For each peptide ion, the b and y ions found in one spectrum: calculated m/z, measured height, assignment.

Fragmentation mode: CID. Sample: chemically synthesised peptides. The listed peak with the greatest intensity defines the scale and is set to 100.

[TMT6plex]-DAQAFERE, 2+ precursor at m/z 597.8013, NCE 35
    304.1616 : 37% [y2+]
    345.1971 : 61% [b1+]
    416.2343 : 23% [b2+]
    433.2041 : 7% [y3+]
    524.2747 : 100% [b7++]
    544.2928 : 46% [b3+]
    580.2725 : 37% [y4+]
    615.3300 : 57% [b4+]
    651.3097 : 15% [y5+]
    762.3984 : 56% [b5+]
    779.3682 : 13% [y6+]
    850.4053 : 75% [y7+]
    891.4410 : 73% [b6+]

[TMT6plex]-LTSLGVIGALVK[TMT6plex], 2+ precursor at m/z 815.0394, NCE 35
    343.2543 : 38% [b1+]
    376.2757 : 72% [y1+]
    444.3019 : 24% [b2+]
    464.8233 : 1% [y7++]
    475.3441 : 47% [y2+]
    531.3340 : 32% [b3+]
    588.4282 : 41% [y3+]
    643.9159 : 8% [y11++]
    644.4180 : 42% [b4+]
    659.4653 : 27% [y4+]
    701.4395 : 63% [b5+]
    716.4868 : 100% [y5+]
    800.5079 : 86% [b6+]
    829.5709 : 77% [y6+]
    913.5920 : 77% [b7+]
    928.6393 : 24% [y7+]
    970.6135 : 27% [b8+]
    985.6607 : 81% [y8+]
    1041.6505 : 36% [b9+]
    1098.7448 : 24% [y9+]
    1154.7346 : 44% [b10+]
    1185.7769 : 28% [y10+]
    1253.8031 : 42% [b11+]
    1286.8245 : 48% [y11+]

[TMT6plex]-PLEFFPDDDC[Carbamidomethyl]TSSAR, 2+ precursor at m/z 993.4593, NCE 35
    333.1881 : 1% [y3+]
    420.2201 : 3% [y4+]
    440.3070 : 20% [b2+]
    456.1798 : 1% [y8++]
    513.6933 : 1% [y9++]
    521.2678 : 5% [y5+]
    569.3496 : 73% [b3+]
    635.7538 : 1% [y11++]
    681.2985 : 100% [y6+]
    709.2881 : 1% [y12++]
    716.4180 : 69% [b4+]
    773.8094 : 2% [y13++]
    796.3254 : 87% [y7+]
    830.3514 : 4% [y14++]
    863.4865 : 98% [b5+]
    911.3524 : 77% [y8+]
    1026.3793 : 7% [y9+]
    1075.5662 : 60% [b7+]
    1123.4320 : 94% [y10+]
    1190.5931 : 59% [b8+]
    1270.5005 : 39% [y11+]
    1305.6200 : 64% [b9+]
    1417.5688 : 44% [y12+]
    1465.6508 : 4% [b10+]
    1546.6115 : 12% [y13+]
    1566.6984 : 3% [b11+]
    1653.7303 : 2% [b12+]
    1659.6956 : 5% [y14+]
    1740.7625 : 1% [b13+]
    1811.7996 : 9% [b14+]

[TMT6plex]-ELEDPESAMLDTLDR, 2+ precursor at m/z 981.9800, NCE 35
    619.3046 : 1% [y5+]
    942.4617 : 5% [b6+]
    1021.4983 : 9% [y9+]
    1029.4938 : 1% [b7+]
    1100.5309 : 4% [b8+]
    1231.5714 : 4% [b9+]
    1247.5936 : 100% [y11+]
    1344.6554 : 4% [b10+]
    1362.6206 : 8% [y12+]
    1459.6824 : 16% [b11+]
    1491.6632 : 4% [y13+]
    1604.7472 : 6% [y14+]
    1788.8411 : 11% [b14+]

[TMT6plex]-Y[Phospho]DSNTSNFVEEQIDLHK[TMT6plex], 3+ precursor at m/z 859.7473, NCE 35
    257.1710 : 3% [y2++]
    313.7130 : 6% [y3++]
    371.2265 : 3% [y4++]
    376.2757 : 63% [y1+]
    427.7685 : 3% [y5++]
    473.1999 : 16% [b1+]
    491.7978 : 3% [y6++]
    513.3347 : 74% [y2+]
    556.3191 : 5% [y7++]
    588.2268 : 22% [b2+]
    620.8404 : 11% [y8++]
    626.4187 : 23% [y3+]
    670.3746 : 12% [y9++]
    675.2589 : 5% [b3+]
    741.4457 : 35% [y4+]
    743.9088 : 14% [y10++]
    789.3018 : 56% [b4+]
    800.9302 : 12% [y11++]
    844.4463 : 49% [y12++]
    854.5297 : 1% [y5+]
    890.3494 : 10% [b5+]
    894.9701 : 100% [y13++]
    977.3815 : 9% [b6+]
    982.5883 : 8% [y6+]
    995.5076 : 18% [y15++]
    1053.0211 : 5% [y16++]
    1091.4244 : 24% [b7+]
    1101.4832 : 17% [b16++]
    1111.6309 : 8% [y7+]
    1238.4928 : 11% [b8+]
    1240.6735 : 12% [y8+]
    1337.5613 : 11% [b9+]
    1339.7419 : 6% [y9+]
    1466.6039 : 6% [b10+]
    1486.8103 : 4% [y10+]
    1595.6464 : 3% [b11+]
    1723.7050 : 1% [b12+]
    1788.9330 : 2% [y13+]
    1836.7891 : 1% [b13+]
    1951.8160 : 2% [b14+]

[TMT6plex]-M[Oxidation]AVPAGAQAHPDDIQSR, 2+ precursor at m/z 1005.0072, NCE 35
    448.2427 : 11% [b2+]
    484.2332 : 6% [y8++]
    503.2936 : 33% [y4+]
    519.7518 : 6% [y9++]
    547.3112 : 33% [b3+]
    618.3206 : 39% [y5+]
    619.2996 : 6% [y11++]
    715.4010 : 6% [b5+]
    731.8553 : 6% [y14++]
    816.9081 : 11% [y16++]
    830.4003 : 50% [y7+]
    843.4596 : 17% [b7+]
    967.4592 : 17% [y8+]
    971.5182 : 11% [b8+]
    1038.4963 : 6% [y9+]
    1042.5553 : 6% [b9+]
    1179.6141 : 28% [b10+]
    1294.6134 : 11% [y12+]
    1391.6938 : 17% [b12+]
    1462.7034 : 100% [y14+]
    1506.7208 : 11% [b13+]